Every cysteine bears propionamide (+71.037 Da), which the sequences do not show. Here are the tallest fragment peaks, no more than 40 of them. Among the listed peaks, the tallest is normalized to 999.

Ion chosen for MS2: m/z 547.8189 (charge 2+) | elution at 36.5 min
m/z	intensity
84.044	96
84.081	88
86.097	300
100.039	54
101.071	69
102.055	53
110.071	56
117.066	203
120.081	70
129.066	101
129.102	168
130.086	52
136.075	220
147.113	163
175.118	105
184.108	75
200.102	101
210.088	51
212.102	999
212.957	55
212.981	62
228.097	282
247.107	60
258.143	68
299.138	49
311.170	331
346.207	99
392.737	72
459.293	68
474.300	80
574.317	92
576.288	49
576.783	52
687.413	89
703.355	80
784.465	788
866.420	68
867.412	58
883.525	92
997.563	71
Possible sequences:
1) PNVPNVVVTR (99%)
Modified residues: none
Calculated mass: 1093.6244 Da
Error: -1.0 ppm
Explained intensity: 46%
Backbone bonds with an ion: 5 of 9
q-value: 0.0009
Cleavage: one end was not made by the enzyme
Assigned peaks:
84.044	96	?
84.081	88	?
86.097	300	?
100.039	54	?
101.071	69	?
102.055	53	?
110.071	56	?
117.066	203	?
120.081	70	?
129.066	101	?
129.102	168	?
130.086	52	?
136.075	220	?
147.113	163	?
175.118	105	y1
184.108	75	a2
200.102	101	?
210.088	51	?
212.102	999	b2
212.957	55	?
212.981	62	?
228.097	282	?
247.107	60	?
258.143	68	?
299.138	49	?
311.170	331	b3
346.207	99	?
392.737	72	y7 2+
459.293	68	?
474.300	80	y4
574.317	92	?
576.288	49	?
576.783	52	?
687.413	89	y6
703.355	80	?
784.465	788	y7
866.420	68	?
867.412	58	?
883.525	92	y8
997.563	71	?

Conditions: The biological source of the sample is Bos taurus. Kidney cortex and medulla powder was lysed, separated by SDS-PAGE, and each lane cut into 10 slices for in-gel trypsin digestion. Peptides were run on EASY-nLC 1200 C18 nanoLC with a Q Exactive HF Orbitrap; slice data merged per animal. Sample conditions: strain: German Holstein; material: kidney cortex and medulla; medium: total mixed ration, 15% crude protein. Digested with trypsin. Instrument | Q Exactive HF.